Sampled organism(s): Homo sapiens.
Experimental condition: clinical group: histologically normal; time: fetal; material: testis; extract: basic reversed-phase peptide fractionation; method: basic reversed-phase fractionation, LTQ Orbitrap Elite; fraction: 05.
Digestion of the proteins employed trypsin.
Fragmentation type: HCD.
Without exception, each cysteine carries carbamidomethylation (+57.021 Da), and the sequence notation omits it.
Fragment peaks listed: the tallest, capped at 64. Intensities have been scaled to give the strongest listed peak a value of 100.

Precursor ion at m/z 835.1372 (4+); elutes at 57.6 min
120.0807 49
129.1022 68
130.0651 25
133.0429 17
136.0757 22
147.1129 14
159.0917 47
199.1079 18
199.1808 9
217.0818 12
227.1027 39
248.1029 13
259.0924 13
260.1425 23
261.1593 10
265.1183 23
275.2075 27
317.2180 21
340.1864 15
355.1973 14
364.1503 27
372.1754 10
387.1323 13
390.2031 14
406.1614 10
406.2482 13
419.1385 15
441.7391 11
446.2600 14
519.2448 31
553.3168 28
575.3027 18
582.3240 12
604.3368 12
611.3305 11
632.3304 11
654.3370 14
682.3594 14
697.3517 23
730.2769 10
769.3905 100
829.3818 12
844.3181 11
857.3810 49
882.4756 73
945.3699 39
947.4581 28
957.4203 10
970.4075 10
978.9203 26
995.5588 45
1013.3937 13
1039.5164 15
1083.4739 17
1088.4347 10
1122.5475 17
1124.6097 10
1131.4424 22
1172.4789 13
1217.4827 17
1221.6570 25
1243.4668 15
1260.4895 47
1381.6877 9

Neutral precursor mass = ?
Subtract 1.00728 from the m/z and multiply the result by 4: 3336.520 Da.

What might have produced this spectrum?
[Carbamyl]-GFSEEHNTWEPEKNLDCPELISEFMKK
ID confidence: 99%

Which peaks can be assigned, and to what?
147.11 (y1); 275.21 (y2); 406.25 (y3); 553.32 (y4); 682.36 (y5); 769.39 (y6); 882.48 (y7); 441.74 (y7 2+); 995.56 (y8); 1124.61 (y9); 1221.66 (y10); 611.33 (y10 2+); 1381.69 (y11); 1039.52 (y17 2+); 248.10 (b2); 730.28 (b6); 844.32 (b7); 945.37 (b8); 1131.44 (b9); 1260.49 (b10); 978.92 (b16 2+); 129.10 (y1-H2O); 1243.47 (b10-NH3); 970.41 (b16-NH3 2+); 199.11 (int. EP-CO); 217.08 (int. SE); 227.10 (int. EP); 259.09 (int. EE); 260.14 (int. MK); 340.19 (int. PEL); 355.20 (int. PEK); 364.15 (int. FSE); 387.13 (int. CPE); 582.32 (int. PEKNL); 697.35 (int. PEKNLD); 120.08 (imm(F)); 133.04 (imm(C(cam))); 159.09 (imm(W))